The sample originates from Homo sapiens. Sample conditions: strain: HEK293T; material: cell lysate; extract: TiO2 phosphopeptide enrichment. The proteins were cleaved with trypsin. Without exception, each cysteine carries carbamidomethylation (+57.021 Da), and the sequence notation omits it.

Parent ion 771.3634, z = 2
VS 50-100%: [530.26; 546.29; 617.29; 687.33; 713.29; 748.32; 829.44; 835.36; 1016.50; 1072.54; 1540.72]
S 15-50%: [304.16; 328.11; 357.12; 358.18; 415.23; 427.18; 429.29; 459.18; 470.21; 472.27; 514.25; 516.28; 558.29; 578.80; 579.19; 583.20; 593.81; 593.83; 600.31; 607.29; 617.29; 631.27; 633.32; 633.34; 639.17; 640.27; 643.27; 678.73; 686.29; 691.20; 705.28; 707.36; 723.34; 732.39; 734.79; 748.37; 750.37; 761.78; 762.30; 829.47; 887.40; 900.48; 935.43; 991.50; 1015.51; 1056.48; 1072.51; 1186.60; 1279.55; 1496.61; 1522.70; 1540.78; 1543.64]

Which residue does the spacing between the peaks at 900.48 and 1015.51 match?
Spacing 115.03 -> aspartate (D), residue mass 115.03.

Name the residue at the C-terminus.
The residue is lysine (K).

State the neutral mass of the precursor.
Neutral mass = 2 × (m/z − 1.00728) = 1540.712 Da.

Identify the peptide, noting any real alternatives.
#1 Y[Phospho]LLGDAPVSPSSQK - 0.99

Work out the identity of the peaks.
[(357.12, "b2"), (358.18, "y7-17^2+"), (415.23, "y8^2+"), (470.21, "b3"), (546.29, "y5"), (633.32, "y6"), (713.29, "b6"), (732.39, "y7"), (829.44, "y8"), (900.48, "y9"), (1015.51, "y10"), (1072.54, "y11")]